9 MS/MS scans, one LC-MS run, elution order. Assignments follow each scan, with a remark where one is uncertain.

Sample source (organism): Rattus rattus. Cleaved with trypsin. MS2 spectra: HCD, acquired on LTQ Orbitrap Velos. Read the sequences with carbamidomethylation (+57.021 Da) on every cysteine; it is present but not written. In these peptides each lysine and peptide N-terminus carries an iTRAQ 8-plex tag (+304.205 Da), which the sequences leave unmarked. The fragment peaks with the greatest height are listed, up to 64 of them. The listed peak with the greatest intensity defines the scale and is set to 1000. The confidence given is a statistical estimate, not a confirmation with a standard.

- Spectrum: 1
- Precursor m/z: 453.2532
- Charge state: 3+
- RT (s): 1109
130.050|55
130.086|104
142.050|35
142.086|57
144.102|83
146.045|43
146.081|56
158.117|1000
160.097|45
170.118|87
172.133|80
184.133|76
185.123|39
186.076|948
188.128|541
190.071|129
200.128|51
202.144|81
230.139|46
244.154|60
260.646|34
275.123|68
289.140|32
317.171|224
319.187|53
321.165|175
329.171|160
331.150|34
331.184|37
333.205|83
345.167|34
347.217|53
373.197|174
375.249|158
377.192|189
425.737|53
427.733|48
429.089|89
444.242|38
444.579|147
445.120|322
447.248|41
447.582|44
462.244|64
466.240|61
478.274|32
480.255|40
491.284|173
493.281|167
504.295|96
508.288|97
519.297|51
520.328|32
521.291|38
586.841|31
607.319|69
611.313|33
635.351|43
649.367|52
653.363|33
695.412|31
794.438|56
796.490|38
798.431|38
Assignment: not identified

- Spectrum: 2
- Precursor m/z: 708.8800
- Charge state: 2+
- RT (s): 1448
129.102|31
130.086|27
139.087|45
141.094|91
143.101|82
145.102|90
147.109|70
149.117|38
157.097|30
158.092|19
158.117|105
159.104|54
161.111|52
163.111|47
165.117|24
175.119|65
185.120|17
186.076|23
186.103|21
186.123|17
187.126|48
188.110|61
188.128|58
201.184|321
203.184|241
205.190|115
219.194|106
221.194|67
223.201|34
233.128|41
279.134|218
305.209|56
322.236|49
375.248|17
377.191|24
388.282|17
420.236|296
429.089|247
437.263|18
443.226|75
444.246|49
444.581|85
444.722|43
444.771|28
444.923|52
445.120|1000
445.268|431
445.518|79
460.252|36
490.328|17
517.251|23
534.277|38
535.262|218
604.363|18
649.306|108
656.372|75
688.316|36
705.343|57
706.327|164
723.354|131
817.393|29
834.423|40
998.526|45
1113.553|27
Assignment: unassigned

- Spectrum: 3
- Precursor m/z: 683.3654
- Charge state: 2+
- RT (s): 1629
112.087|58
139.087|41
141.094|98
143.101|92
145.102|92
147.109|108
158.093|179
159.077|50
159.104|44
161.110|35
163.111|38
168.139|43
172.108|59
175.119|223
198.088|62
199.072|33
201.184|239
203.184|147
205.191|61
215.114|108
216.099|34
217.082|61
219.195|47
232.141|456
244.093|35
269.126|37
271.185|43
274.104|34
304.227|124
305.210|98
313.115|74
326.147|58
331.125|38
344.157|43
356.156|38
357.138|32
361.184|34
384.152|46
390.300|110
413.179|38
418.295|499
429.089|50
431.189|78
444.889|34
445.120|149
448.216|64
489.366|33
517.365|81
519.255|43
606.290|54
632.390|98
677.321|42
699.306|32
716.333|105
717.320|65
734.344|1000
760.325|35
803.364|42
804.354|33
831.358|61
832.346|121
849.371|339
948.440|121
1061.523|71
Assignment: no peptide assigned

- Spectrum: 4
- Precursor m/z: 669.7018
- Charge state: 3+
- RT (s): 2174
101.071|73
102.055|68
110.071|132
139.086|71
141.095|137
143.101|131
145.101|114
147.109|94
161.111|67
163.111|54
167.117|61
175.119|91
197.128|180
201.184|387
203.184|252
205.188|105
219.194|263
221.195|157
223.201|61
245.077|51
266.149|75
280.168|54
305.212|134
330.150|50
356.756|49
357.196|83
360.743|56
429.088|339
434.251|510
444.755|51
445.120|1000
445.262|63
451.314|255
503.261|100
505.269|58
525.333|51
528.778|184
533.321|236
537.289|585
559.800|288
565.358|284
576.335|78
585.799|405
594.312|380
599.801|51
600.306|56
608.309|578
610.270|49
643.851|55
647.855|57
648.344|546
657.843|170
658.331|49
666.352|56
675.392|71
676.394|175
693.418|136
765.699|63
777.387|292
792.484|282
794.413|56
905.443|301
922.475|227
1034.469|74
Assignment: unassigned

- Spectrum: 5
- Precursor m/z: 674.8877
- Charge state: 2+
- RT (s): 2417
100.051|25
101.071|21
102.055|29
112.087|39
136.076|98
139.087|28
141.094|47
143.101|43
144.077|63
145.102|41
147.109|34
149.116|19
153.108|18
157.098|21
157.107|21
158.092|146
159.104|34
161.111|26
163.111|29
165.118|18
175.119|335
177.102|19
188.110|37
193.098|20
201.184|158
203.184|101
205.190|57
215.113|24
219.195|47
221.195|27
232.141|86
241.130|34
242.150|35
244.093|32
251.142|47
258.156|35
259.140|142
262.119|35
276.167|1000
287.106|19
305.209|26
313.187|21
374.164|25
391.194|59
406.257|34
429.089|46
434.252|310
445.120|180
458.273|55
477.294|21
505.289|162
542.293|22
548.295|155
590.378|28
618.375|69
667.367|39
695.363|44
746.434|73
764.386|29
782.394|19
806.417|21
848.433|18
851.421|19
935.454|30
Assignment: unknown

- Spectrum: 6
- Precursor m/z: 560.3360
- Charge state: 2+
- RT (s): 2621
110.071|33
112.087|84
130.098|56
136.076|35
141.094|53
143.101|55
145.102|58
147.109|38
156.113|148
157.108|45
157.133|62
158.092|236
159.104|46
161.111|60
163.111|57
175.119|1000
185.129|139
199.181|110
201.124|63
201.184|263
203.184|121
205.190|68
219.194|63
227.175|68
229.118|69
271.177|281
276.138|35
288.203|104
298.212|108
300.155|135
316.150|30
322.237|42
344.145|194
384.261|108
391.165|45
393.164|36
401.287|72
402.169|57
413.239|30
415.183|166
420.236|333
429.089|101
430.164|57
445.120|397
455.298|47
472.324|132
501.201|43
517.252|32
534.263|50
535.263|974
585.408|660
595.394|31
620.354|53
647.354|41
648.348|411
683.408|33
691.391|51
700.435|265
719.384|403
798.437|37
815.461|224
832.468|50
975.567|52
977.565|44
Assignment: DDIALLR (confidence 85%); DDIALIR (confidence 10%)
I/L variants: identical fragment masses.
Precursor error: -2.5 ppm
Intensity explained: 68%
Peak identities for the leading candidate: 112.087 (immonium R-NH3), 157.108 (y1-H2O), 157.133 (int. IA-CO), 158.092 (y1-NH3), 175.119 (y1), 185.129 (int. IA), 199.181 (int. LL-CO), 201.124 (int. DI-CO), 227.175 (int. LL), 229.118 (int. DI), 271.177 (y2-NH3), 288.203 (y2), 298.212 (int. IAL), 300.155 (int. DIA), 384.261 (y3-NH3), 401.287 (y3), 413.239 (int. DIAL), 420.236 (b1), 455.298 (y4-NH3), 472.324 (y4), 517.252 (b2-H2O), 535.263 (b2), 585.408 (y5), 620.354 (a3), 648.348 (b3), 683.408 (y6-NH3), 691.391 (a4), 700.435 (y6), 719.384 (b4), 832.468 (b5)

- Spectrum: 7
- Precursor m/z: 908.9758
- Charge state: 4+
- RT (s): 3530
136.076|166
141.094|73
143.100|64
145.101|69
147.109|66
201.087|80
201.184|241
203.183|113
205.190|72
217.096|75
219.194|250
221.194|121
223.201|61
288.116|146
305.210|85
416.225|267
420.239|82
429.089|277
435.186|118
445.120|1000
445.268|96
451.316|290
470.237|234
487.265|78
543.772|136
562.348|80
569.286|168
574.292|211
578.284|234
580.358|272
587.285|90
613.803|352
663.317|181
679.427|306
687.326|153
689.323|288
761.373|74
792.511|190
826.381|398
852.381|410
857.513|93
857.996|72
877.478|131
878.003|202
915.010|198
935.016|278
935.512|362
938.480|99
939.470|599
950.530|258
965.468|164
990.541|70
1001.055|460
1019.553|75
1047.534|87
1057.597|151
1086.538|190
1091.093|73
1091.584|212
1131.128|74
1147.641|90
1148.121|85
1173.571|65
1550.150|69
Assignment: TLGADDIM(ox)LAKDPASGICTLLYDSAPSGR (confidence 90%)
Precursor error: +1.5 ppm
Intensity explained: 25%
Peak identities: 136.076 (immonium Y), 305.210 (cleaved tag), 416.225 (y4), 470.237 (y5-NH3), 487.265 (y5), 574.292 (y6), 689.323 (y7), 852.381 (y8), 877.478 (b6), 935.016 (b12^2), 935.512 (b12^2 M+1), 965.468 (y9), 990.541 (b7), 1091.093 (b16^2), 1147.641 (b17^2)

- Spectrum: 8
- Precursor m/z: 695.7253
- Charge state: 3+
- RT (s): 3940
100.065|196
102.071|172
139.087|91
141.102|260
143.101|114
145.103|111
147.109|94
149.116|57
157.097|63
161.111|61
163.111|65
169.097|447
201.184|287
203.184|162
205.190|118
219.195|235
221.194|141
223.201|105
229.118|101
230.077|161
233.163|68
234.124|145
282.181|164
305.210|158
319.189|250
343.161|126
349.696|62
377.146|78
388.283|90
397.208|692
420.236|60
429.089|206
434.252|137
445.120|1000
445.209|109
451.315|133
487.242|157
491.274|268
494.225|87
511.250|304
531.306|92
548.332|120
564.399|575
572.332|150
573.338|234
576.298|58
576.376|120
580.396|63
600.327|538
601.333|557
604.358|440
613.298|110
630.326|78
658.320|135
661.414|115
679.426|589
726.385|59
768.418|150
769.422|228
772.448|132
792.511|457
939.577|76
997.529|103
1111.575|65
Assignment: unassigned

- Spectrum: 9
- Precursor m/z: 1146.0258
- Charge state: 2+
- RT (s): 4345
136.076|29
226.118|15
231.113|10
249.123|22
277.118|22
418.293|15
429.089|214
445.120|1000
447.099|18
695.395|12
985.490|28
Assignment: no peptide assigned